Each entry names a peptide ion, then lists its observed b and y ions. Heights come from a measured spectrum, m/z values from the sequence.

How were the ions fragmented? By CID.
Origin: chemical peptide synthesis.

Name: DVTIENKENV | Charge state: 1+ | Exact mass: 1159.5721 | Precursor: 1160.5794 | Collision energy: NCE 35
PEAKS
429.2344 <2> <b_4>
489.2667 <12> <y_4>
558.2770 <6> <b_5>
603.3097 <25> <y_5>
672.3199 <7> <b_6>
732.3522 <19> <y_6>
800.4149 <12> <b_7>
845.4363 <12> <y_7>
929.4575 <100> <b_8>
946.4840 <20> <y_8>
1043.5004 <59> <b_9>
1045.5524 <23> <y_9>
//

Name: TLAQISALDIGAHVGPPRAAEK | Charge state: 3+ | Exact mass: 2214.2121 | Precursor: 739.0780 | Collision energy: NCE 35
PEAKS
215.1390 <2> <b_2>
286.1761 <3> <b_3>
384.7218 <1> <y_7^2>
413.2325 <1> <y_8^2>
414.2347 <4> <b_4>
527.3188 <7> <b_5>
531.2961 <2> <y_10^2>
566.8147 <4> <y_11^2>
574.3307 <2> <y_5>
595.3254 <6> <y_12^2>
614.3508 <6> <b_6>
646.3539 <6> <b_13^2>
651.8675 <16> <y_13^2>
671.3835 <2> <y_6>
685.3879 <5> <b_7>
695.8881 <10> <b_14^2>
709.3810 <15> <y_14^2>
724.3988 <10> <b_15^2>
765.9230 <14> <y_15^2>
768.4363 <3> <y_7>
772.9252 <1> <b_16^2>
798.4720 <3> <b_8>
801.4415 <18> <y_16^2>
821.4516 <2> <b_17^2>
825.4577 <4> <y_8>
844.9576 <100> <y_17^2>
899.5021 <2> <b_18^2>
901.4996 <60> <y_18^2>
913.4989 <5> <b_9>
924.5261 <3> <y_9>
935.0207 <3> <b_19^2>
965.5289 <33> <y_19^2>
970.5392 <3> <b_20^2>
1001.0474 <98> <y_20^2>
1026.5830 <3> <b_10>
1035.0605 <6> <b_21^2>
1057.5895 <1> <y_21^2>
1302.7277 <2> <y_13>
//

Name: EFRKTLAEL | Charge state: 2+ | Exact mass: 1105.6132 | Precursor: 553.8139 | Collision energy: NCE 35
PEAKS
261.1445 <3> <y_2>
332.1816 <3> <y_3>
388.2267 <2> <b_6^2>
415.7584 <2> <y_7^2>
423.7452 <8> <b_7^2>
433.2194 <8> <b_3>
445.2657 <2> <y_4>
488.2665 <47> <b_8^2>
489.2926 <100> <y_8^2>
561.3143 <5> <b_4>
662.3621 <5> <b_5>
674.4083 <5> <y_6>
775.4461 <17> <b_6>
830.5094 <3> <y_7>
846.4832 <31> <b_7>
975.5258 <2> <b_8>
//

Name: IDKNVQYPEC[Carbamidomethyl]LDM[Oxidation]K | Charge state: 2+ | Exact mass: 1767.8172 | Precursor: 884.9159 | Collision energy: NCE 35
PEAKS
294.1482 <18> <y_2>
357.2133 <2> <b_3>
409.1751 <5> <y_3>
454.6963 <2> <y_7^2>
471.2562 <7> <b_4>
522.2592 <4> <y_4>
536.2279 <2> <y_8^2>
570.3246 <18> <b_5>
680.8319 <5> <b_11^2>
682.2899 <14> <y_5>
698.3832 <21> <b_6>
706.8129 <1> <y_11^2>
738.3454 <7> <b_12^2>
770.8604 <45> <y_12^2>
811.3325 <6> <y_6>
828.3738 <8> <y_13^2>
861.4465 <65> <b_7>
908.3852 <100> <y_7>
958.4993 <1> <b_8>
1071.4485 <55> <y_8>
1087.5419 <9> <b_9>
1199.5071 <24> <y_9>
1247.5725 <7> <b_10>
1298.5756 <13> <y_10>
1360.6566 <7> <b_11>
1412.6184 <15> <y_11>
1475.6835 <49> <b_12>
1622.7189 <1> <b_13>
//

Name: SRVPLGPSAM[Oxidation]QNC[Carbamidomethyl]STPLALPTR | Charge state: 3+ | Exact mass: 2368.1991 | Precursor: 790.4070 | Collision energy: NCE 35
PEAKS
244.1404 <3> <b_2>
343.2088 <11> <b_3>
373.2194 <47> <y_3>
384.2423 <11> <y_7^2>
397.7296 <1> <b_8^2>
433.2481 <3> <b_9^2>
434.7662 <4> <y_8^2>
440.2616 <2> <b_4>
478.2822 <1> <y_9^2>
486.3035 <25> <y_4>
506.7658 <3> <b_10^2>
553.3456 <26> <b_5>
557.3406 <16> <y_5>
558.2975 <7> <y_10^2>
570.7952 <3> <b_11^2>
610.3671 <11> <b_6>
615.3190 <4> <y_11^2>
627.8166 <6> <b_12^2>
670.4246 <8> <y_6>
679.3483 <6> <y_12^2>
707.4199 <21> <b_7>
751.3480 <10> <b_14^2>
752.8660 <15> <y_13^2>
767.4774 <84> <y_7>
794.4519 <3> <b_8>
801.8718 <22> <b_15^2>
831.9005 <2> <y_15^2>
850.3982 <3> <b_16^2>
865.4890 <10> <b_9>
868.5251 <17> <y_8>
880.4269 <13> <y_16^2>
906.9402 <8> <b_17^2>
908.9377 <36> <y_17^2>
942.4587 <43> <b_18^2>
955.5571 <21> <y_9>
965.4797 <3> <y_18^2>
999.0008 <100> <b_19^2>
1012.5244 <8> <b_10>
1014.0060 <23> <y_19^2>
1047.5272 <3> <b_20^2>
1063.5403 <10> <y_20^2>
1098.0510 <3> <b_21^2>
1115.5878 <9> <y_10>
1140.5830 <4> <b_11>
1141.5908 <4> <y_21^2>
1229.6307 <7> <y_11>
1254.6260 <3> <b_12>
1357.6892 <2> <y_12>
1602.7363 <4> <b_15>
//

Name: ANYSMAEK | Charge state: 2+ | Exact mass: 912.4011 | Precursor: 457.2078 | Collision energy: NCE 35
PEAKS
147.1128 <8> <y_1>
186.0873 <31> <b_2>
276.1554 <5> <y_2>
347.1925 <14> <y_3>
349.1506 <26> <b_3>
364.6678 <28> <y_6^2>
421.6893 <18> <y_7^2>
436.1827 <9> <b_4>
478.2330 <23> <y_4>
565.2650 <58> <y_5>
567.2231 <6> <b_5>
638.2603 <3> <b_6>
728.3284 <100> <y_6>
767.3029 <8> <b_7>
842.3713 <3> <y_7>
//

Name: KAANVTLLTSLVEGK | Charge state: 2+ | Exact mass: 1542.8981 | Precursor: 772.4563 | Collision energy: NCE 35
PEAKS
271.1765 <3> <b_3>
333.1768 <12> <y_3>
385.2194 <3> <b_4>
423.7502 <2> <y_8^2>
432.2453 <12> <y_4>
456.7793 <3> <b_9^2>
480.2922 <1> <y_9^2>
484.2878 <18> <b_5>
500.2953 <1> <b_10^2>
530.8160 <1> <y_10^2>
545.3293 <6> <y_5>
556.8373 <2> <b_11^2>
585.3355 <7> <b_6>
606.3715 <2> <b_12^2>
632.3614 <18> <y_6>
637.3718 <2> <y_12^2>
670.8928 <3> <b_13^2>
672.8903 <2> <y_13^2>
698.4196 <19> <b_7>
699.4036 <8> <b_14^2>
708.4089 <4> <y_14^2>
733.4091 <40> <y_7>
811.5036 <20> <b_8>
846.4931 <45> <y_8>
912.5513 <11> <b_9>
959.5771 <32> <y_9>
999.5833 <7> <b_10>
1060.6249 <100> <y_10>
1112.6674 <15> <b_11>
1159.6932 <21> <y_11>
1211.7358 <27> <b_12>
1273.7362 <17> <y_12>
1340.7784 <26> <b_13>
1344.7733 <24> <y_13>
1397.7998 <6> <b_14>
1415.8104 <27> <y_14>
//

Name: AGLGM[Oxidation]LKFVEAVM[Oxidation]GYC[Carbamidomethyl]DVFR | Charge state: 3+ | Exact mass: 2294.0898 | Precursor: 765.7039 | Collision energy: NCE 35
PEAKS
299.1714 <1> <b_4>
322.1874 <20> <y_2>
417.7307 <1> <b_8^2>
421.2558 <5> <y_3>
430.1920 <3> <y_6^2>
446.2068 <7> <b_5>
458.7027 <2> <y_7^2>
467.2650 <3> <b_9^2>
531.7863 <6> <b_10^2>
532.2204 <54> <y_8^2>
536.2827 <21> <y_4>
559.2908 <10> <b_6>
567.3048 <55> <b_11^2>
581.7546 <19> <y_9^2>
616.8390 <26> <b_12^2>
617.2732 <42> <y_10^2>
681.7945 <13> <y_11^2>
687.3858 <13> <b_7>
690.3567 <74> <b_13^2>
696.3134 <40> <y_5>
718.8674 <24> <b_14^2>
731.3287 <5> <y_12^2>
800.3991 <18> <b_15^2>
804.8629 <3> <y_13^2>
834.4542 <5> <b_8>
859.3767 <27> <y_6>
868.9104 <3> <y_14^2>
880.4144 <15> <b_16^2>
916.3982 <100> <y_7>
925.4524 <5> <y_15^2>
933.5226 <11> <b_9>
937.9279 <12> <b_17^2>
987.4621 <40> <b_18^2>
998.9701 <3> <y_16^2>
1027.4808 <5> <y_17^2>
1060.9963 <25> <b_19^2>
1062.5652 <30> <b_10>
1063.4336 <85> <y_8>
1084.0228 <2> <y_18^2>
1112.5336 <2> <y_19^2>
1133.6023 <19> <b_11>
1162.5020 <8> <y_9>
1232.6708 <17> <b_12>
1233.5391 <16> <y_10>
1362.5817 <2> <y_11>
//

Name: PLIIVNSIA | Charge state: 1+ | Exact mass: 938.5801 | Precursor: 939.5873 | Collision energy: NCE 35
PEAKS
324.2282 <3> <b_3>
437.3122 <7> <b_4>
503.2824 <7> <y_5>
536.3807 <13> <b_5>
616.3665 <5> <y_6>
650.4236 <16> <b_6>
729.4505 <2> <y_7>
737.4556 <28> <b_7>
842.5346 <4> <y_8>
850.5397 <100> <b_8>
//

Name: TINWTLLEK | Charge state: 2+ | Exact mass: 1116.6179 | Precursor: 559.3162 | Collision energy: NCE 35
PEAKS
215.1390 <19> <b_2>
276.1554 <3> <y_2>
329.1819 <5> <b_3>
389.2395 <4> <y_3>
452.2504 <9> <y_7^2>
502.3235 <5> <y_4>
508.7924 <1> <y_8^2>
515.2612 <5> <b_4>
603.3712 <11> <y_5>
729.3930 <2> <b_6>
789.4505 <14> <y_6>
842.4771 <2> <b_7>
903.4935 <100> <y_7>
971.5197 <3> <b_8>
//

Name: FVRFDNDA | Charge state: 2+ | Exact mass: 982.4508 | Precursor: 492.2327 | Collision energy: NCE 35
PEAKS
205.0819 <6> <y_2>
247.1441 <9> <b_2>
319.1248 <3> <y_3>
390.1954 <2> <b_6^2>
403.2452 <15> <b_3>
418.6985 <4> <y_7^2>
434.1518 <7> <y_4>
447.7089 <100> <b_7^2>
550.3137 <2> <b_4>
581.2202 <9> <y_5>
665.3406 <9> <b_5>
737.3213 <24> <y_6>
779.3835 <14> <b_6>
894.4105 <6> <b_7>
//

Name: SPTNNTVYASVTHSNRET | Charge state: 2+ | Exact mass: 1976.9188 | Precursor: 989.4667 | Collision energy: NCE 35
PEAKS
400.1827 <1> <b_4>
405.2092 <2> <y_3>
514.2256 <4> <b_5>
519.2521 <6> <y_4>
606.2842 <26> <y_5>
615.2733 <4> <b_6>
632.7994 <1> <y_11^2>
682.3337 <1> <y_12^2>
714.3417 <5> <b_7>
732.8575 <2> <y_13^2>
743.3431 <36> <y_6>
787.3657 <1> <b_15^2>
789.8790 <5> <y_14^2>
844.3907 <66> <y_7>
846.9005 <21> <y_15^2>
865.4163 <14> <b_16^2>
877.4050 <3> <b_8>
897.4243 <27> <y_16^2>
929.9376 <54> <b_17^2>
943.4592 <19> <y_8>
945.9507 <10> <y_17^2>
948.4421 <9> <b_9>
1030.4912 <53> <y_9>
1035.4741 <2> <b_10>
1101.5283 <52> <y_10>
1134.5426 <3> <b_11>
1235.5902 <3> <b_12>
1264.5917 <100> <y_11>
1363.6600 <26> <y_12>
1372.6492 <16> <b_13>
1459.6812 <6> <b_14>
1464.7078 <13> <y_13>
1573.7241 <2> <b_15>
1578.7507 <5> <y_14>
1692.7936 <4> <y_15>
1793.8413 <2> <y_16>
//